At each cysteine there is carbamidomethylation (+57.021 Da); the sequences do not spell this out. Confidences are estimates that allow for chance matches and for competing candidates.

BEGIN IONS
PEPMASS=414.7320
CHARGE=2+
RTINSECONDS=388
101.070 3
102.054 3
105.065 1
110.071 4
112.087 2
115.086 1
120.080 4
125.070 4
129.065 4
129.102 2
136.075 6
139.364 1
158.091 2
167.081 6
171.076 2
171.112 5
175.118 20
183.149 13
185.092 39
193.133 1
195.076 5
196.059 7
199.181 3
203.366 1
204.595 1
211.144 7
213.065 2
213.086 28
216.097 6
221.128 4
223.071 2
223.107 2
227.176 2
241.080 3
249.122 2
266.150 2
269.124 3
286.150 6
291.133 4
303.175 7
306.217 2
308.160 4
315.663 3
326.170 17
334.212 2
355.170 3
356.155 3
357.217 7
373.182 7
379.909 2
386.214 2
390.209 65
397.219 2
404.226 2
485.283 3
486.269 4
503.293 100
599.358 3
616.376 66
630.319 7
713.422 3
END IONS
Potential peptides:
- DPLLSQR [99%]
Matched intensity: 79% | Bonds covered: 6 of 6 | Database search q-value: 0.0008
Ion assignments:
m/z 101.070: Q immonium
m/z 112.087: R-NH3 immonium
m/z 158.091: y1-NH3
m/z 175.118: y1
m/z 183.149: int(PL-CO)
m/z 185.092: a2
m/z 195.076: b2-H2O
m/z 199.181: int(LL-CO)
m/z 211.144: int(PL)
m/z 213.086: b2
m/z 216.097: int(SQ)
m/z 227.176: int(LL)
m/z 286.150: y2-NH3
m/z 303.175: y2
m/z 308.160: b3-H2O
m/z 326.170: b3
m/z 357.217: y6^2
m/z 373.182: y3-NH3
m/z 390.209: y3
m/z 485.283: y4-H2O
m/z 486.269: y4-NH3
m/z 503.293: y4
m/z 616.376: y5
m/z 713.422: y6

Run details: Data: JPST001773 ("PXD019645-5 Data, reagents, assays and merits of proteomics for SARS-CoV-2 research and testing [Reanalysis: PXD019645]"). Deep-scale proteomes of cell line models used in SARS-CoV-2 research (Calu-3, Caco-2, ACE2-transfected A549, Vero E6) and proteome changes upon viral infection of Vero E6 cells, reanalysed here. Digestion protease: trypsin. Data were collected on Orbitrap Fusion Lumos.